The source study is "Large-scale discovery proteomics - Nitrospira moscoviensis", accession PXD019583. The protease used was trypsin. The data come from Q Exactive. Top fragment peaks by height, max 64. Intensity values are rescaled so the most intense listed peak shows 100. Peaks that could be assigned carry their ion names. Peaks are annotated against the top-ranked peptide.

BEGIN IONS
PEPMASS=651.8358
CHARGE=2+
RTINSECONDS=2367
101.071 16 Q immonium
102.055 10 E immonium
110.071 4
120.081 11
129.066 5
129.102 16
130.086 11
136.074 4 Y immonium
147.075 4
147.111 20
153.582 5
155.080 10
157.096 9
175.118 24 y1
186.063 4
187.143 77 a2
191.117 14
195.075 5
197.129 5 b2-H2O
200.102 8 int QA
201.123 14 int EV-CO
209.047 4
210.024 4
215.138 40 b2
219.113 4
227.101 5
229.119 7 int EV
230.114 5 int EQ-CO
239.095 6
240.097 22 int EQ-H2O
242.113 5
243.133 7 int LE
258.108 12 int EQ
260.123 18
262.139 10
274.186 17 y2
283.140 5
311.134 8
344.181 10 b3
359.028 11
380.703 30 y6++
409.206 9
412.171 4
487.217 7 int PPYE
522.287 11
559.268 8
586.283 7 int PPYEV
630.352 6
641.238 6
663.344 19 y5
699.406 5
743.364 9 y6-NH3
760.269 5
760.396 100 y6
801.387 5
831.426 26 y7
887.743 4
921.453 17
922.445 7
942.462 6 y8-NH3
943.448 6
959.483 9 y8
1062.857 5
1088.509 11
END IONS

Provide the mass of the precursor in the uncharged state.
1301.657 Da, where the mass equals 2 times (m/z − 1.00728).

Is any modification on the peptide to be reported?
No modification to report.

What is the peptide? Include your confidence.
TLEQAPPYEVR
Chance of being right: 99%
Could also be: nothing close

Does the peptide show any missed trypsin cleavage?
No.

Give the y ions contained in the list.
y1, y2, y5, y6, y7 and y8.

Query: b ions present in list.
b2 and b3.

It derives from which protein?
Nicotinate phosphoribosyltransferase (pncB, A0A0K2GH92), residues 418 to 428.